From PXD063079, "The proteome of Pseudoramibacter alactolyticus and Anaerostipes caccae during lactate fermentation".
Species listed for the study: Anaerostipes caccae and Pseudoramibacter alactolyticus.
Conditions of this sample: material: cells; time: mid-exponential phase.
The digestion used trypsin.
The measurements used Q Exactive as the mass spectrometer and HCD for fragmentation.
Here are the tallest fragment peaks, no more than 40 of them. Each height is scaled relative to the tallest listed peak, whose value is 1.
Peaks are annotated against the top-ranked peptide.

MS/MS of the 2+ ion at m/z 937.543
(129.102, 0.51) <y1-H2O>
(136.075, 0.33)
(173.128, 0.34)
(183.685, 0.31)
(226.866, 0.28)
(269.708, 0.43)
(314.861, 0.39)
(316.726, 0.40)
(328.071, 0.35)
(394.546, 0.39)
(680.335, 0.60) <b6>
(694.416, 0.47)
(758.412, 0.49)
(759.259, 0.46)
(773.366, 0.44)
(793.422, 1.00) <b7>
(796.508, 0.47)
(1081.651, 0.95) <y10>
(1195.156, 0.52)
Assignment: DVVQTHLPAIVEALLQK
How sure: tentative
Precursor neutral mass: 1873.071 Da